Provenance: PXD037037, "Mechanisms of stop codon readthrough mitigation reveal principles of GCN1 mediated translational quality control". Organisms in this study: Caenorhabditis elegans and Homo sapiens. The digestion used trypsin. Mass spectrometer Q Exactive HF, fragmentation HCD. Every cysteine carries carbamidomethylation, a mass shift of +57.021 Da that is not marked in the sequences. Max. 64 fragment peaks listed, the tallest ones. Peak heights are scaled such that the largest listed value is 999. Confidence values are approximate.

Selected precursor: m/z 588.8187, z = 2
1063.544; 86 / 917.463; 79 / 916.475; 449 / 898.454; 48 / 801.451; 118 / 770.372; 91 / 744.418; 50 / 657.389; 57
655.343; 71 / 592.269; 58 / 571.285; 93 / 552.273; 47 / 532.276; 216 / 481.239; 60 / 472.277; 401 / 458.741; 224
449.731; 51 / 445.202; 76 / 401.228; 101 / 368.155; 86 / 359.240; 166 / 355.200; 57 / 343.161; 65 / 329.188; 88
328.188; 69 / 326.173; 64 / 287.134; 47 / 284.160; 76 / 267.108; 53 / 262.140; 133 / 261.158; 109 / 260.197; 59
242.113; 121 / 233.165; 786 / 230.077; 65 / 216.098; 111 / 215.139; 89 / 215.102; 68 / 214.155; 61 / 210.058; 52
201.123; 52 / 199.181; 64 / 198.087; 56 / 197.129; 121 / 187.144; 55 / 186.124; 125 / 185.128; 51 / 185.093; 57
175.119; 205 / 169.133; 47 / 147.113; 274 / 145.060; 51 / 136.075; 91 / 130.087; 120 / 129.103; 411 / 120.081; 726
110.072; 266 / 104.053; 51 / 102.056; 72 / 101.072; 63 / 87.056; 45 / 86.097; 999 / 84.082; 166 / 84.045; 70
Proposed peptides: {"IFN[Deamidated]GSGKPIDK": 0.99}
Mods: deamidation on N3; Precursor mass error: +3.6 ppm; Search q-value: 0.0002; Observed mass: 1175.623 Da
Fragment matches: 147.11 = y1, 262.14 = y2, 472.28 = y4, 657.39 = y6, 744.42 = y7, 801.45 = y8, 401.23 = y8^2, 916.48 = y9, 458.74 = y9^2, 1063.54 = y10, 532.28 = y10^2, 261.16 = b2, 129.10 = y1-H2O, 130.09 = y1-NH3, 233.17 = a2, 145.06 = internal GS, 186.12 = internal GK, 326.17 = internal PID, 84.08 = imm. K-NH3, 86.10 = imm. L/I, 120.08 = imm. F